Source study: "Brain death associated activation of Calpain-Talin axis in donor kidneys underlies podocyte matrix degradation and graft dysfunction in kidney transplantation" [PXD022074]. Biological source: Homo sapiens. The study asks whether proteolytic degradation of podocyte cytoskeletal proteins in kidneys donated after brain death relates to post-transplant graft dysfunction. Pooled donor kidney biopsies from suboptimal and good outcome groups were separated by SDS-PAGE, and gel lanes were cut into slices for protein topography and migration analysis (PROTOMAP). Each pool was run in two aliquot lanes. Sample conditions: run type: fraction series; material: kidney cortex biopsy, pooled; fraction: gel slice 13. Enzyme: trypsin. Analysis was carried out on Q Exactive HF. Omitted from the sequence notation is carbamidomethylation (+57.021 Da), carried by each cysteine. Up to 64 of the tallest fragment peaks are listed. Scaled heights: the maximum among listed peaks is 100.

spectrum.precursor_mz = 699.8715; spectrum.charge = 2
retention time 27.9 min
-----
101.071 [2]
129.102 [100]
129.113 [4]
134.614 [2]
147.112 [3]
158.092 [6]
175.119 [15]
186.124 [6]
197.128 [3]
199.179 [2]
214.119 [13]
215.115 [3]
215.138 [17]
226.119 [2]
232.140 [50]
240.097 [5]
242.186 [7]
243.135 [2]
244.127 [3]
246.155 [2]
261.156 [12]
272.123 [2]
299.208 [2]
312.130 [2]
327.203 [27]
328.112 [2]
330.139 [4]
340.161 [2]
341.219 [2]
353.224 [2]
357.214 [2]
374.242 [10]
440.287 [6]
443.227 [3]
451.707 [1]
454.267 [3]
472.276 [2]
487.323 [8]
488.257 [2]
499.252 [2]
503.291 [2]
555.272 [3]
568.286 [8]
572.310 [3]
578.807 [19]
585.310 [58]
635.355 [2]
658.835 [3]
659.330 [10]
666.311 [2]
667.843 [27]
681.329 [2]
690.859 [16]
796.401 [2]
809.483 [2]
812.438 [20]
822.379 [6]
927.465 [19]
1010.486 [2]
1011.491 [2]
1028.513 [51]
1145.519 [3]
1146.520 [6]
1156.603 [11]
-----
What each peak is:
| m/z | ion |
|---|---|
| 175.119 | y1 |
| 246.155 | y2 |
| 488.257 | y4 |
| 585.310 | y5 |
| 812.438 | y7 |
| 927.465 | y8 |
| 1028.513 | y9 |
| 1156.603 | y10 |
| 578.807 | y10++ |
| 635.355 | y11++ |
| 243.135 | b2 |
| 472.276 | b4 |
| 158.092 | y1-NH3 |
| 568.286 | y5-NH3 |
| 1011.491 | y9-NH3 |
| 454.267 | b4-H2O |
| 215.138 | a2 |
| 690.859 | parent-H2O++ |
| 242.186 | int LK |
| 340.161 | int PNQ |
| 101.071 | immonium Q |
| 129.113 | immonium R |
Best candidate: ELKTDNLPNQAR
Conf.: secure
Alternatives: n/a
Elemental formula: C58H99N19O21 | Calculated mass: 1397.7263 Da | Error: +1.5 ppm | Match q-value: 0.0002 | From protein: Polypyrimidine tract-binding protein 3 (PTBP3, O95758) | Observed mass: 1397.728 Da